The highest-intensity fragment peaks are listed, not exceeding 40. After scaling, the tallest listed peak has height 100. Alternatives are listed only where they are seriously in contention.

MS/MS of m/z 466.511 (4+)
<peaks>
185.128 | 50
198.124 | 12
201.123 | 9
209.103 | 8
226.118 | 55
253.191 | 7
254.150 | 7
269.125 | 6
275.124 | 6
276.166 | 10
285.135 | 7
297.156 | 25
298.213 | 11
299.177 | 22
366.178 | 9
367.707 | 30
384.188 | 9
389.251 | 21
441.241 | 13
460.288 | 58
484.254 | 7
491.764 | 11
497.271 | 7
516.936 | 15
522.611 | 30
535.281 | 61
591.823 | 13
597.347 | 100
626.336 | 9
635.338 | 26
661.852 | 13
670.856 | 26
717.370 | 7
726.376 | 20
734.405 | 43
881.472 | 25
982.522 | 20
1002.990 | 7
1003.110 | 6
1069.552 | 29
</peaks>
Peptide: ALIPQASLSTFHHALTR (confidence 0.99)
Formula: C84H135N25O23; Theoretical neutral mass: 1862.0163 Da; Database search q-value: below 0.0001; Protein match: Elongation factor G (fusA-2, Q8KG26); Location: 642-658; Stretches of unproven order: A1-L2, P4-Q5, T16-R17
Assigned peaks: 185.128 = b2, 198.124 = internal PQ-CO, 201.123 = internal SL, 209.103 = internal HA, 226.118 = internal PQ, 275.124 = internal HH, 276.166 = y2, 285.135 = internal FH, 297.156 = internal PQA, 298.213 = b3, 299.177 = y5++, 367.707 = y6++, 384.188 = internal PQAS, 389.251 = y3, 441.241 = y7++, 460.288 = y4, 491.764 = y8++, 497.271 = internal PQASL, 522.611 = y14+++, 535.281 = y9++, 591.823 = y10++, 597.347 = y5, 626.336 = y11-H2O++, 635.338 = y11++, 661.852 = y12-H2O++, 670.856 = y12++, 726.376 = y13-NH3++, 734.405 = y6, 881.472 = y7, 982.522 = y8, 1069.552 = y9

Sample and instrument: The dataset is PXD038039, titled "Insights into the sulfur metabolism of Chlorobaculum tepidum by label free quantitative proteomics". organism=Chlorobaculum tepidum TLS. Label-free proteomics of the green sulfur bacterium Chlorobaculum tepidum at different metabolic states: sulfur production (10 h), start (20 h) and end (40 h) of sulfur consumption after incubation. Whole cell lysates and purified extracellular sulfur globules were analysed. Conditions of this sample: material: whole cell lysate; time: 40 hours post incubation. Cleaved with trypsin. Fragment ions were generated by HCD.